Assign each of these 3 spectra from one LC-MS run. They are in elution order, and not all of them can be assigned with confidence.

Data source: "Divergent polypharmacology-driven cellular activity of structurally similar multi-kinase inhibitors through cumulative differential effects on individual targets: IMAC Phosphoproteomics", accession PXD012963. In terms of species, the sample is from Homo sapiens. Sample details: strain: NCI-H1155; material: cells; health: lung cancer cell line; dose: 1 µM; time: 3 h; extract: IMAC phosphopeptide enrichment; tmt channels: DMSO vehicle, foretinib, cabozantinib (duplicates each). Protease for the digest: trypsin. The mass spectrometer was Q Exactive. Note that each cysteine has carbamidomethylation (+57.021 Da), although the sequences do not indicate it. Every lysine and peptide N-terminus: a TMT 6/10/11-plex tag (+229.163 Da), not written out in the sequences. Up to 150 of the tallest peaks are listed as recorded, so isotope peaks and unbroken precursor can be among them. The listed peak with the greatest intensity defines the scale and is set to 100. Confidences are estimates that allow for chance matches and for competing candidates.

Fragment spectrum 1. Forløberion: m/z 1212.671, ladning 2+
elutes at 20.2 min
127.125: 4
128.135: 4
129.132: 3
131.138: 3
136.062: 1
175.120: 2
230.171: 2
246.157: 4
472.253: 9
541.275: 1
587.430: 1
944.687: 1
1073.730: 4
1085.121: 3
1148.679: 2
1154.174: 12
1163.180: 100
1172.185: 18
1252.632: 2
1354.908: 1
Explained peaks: y1 +R = 175.120, y2 +A = 246.157, y4 +PE = 472.253, b1 +K = 587.430, b2 +K = 944.687, b3 +E = 1073.730, b6 +PAI = 1354.908, y5-H3PO4 = 541.275, y12-H3PO4 = 1252.632, prec-H3PO4++ = 1163.180, intact tag = 230.171, reporter ion = 127.125, reporter ion = 128.135, reporter ion = 129.132, reporter ion = 131.138
Top candidate: KKEPAITSQNS(ph)PEAR at M+1 70%; else KKEPAITS(ph)QNSPEAR at M+1 20%; else KKEPAIT(ph)SQNSPEAR at M+1 10%
The peaks do not settle the modification site.
Neutral mass: 2423.327 Da (M+1 peak)

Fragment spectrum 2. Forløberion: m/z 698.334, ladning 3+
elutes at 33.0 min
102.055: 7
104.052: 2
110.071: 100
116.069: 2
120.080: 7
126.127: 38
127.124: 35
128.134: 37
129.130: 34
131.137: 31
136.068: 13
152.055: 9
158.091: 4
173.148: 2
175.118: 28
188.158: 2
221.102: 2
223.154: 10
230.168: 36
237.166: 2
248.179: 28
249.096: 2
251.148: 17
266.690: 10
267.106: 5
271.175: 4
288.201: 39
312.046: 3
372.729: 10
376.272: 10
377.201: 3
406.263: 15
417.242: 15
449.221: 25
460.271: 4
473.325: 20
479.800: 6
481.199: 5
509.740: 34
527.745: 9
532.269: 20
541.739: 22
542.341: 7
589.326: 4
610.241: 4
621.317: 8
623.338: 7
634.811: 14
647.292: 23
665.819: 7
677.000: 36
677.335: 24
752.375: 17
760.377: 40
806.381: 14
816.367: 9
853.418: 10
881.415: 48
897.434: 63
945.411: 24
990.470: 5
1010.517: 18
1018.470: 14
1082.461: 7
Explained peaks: y1 +R = 175.118, y2 +I = 288.201, y3 +E = 417.242, y4 +D = 532.269, y5 +D = 647.292, y6 +L = 760.377, y7 +H = 897.434, y7++ = 449.221, y8 +L = 1010.517, b1 +M(ox) = 377.201, b4 +FYE = 816.367, b5 +E = 945.411, b6 +H = 1082.461, b6++ = 541.739, y1-NH3 = 158.091, y2-NH3 = 271.175, b2-CH4SO = 460.271, b3-CH4SO = 623.338, b4-CH4SO = 752.375, b5-CH4SO = 881.415, b6-CH4SO = 1018.470, HL-CO internal = 223.154, EH-H2O internal = 249.096, HL internal = 251.148, EH internal = 267.106, HLDD internal = 481.199, imm. E = 102.055, imm. M = 104.052, imm. H = 110.071, imm. F = 120.080, intact tag = 230.168, reporter ion = 126.127, reporter ion = 127.124, reporter ion = 128.134, reporter ion = 129.130, reporter ion = 131.137
Top candidate: M(ox)FYEEHLHLDDEIR at M+1 99%
Modified residues: oxidation on M1
Chemical formula: C90[13C]4H139N22[15N]O29S
Theoretical neutral mass: 2090.9934 Da
Neutral mass: 2091.980 Da (M+1 peak)

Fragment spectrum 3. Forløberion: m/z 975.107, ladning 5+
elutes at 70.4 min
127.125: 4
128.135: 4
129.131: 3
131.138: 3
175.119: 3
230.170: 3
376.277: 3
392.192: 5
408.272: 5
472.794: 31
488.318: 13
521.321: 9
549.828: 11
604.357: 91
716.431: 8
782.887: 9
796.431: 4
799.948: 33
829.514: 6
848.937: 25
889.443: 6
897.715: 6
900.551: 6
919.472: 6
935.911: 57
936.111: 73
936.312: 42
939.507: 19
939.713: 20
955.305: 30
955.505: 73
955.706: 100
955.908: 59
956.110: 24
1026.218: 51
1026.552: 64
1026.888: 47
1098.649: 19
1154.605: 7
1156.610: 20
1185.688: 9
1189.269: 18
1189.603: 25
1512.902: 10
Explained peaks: y1 +R = 175.119, y4 +SIL = 488.318, y6 +ID = 716.431, y7 +L = 829.514, y8 +A = 900.551, y10 +PT = 1098.649, y10++ = 549.828, y11 +S = 1185.688, y14 +TLL = 1512.902, y29+++ = 1026.218, y33+++ = 1189.269, b3++ +VKE = 408.272, b4++ +E = 472.794, b5++ +P = 521.321, b7-H3PO4++ = 604.357, b11-H3PO4++ = 848.937, prec-H3PO4^5 = 955.305, intact tag = 230.170, reporter ion = 127.125, reporter ion = 128.135, reporter ion = 129.131, reporter ion = 131.138, prec-H3PO4^5 M+1 = 955.505, prec-H3PO4^5 M+2 = 955.706, prec-H3PO4^5 M+3 = 955.908, y29+++ M+1 = 1026.552, y29+++ M+2 = 1026.888, y33+++ M+1 = 1189.603
Top candidate: VKEEPPS(ph)PPQS(ph)PRVEEASPGRPSSVDTLLSPTALIDSILR at M+1 60%; else VKEEPPS(ph)PPQSPRVEEAS(ph)PGRPSSVDTLLSPTALIDSILR at M+1 15%
The peaks do not settle the modification site.
Neutral mass: 4870.499 Da (M+1 peak)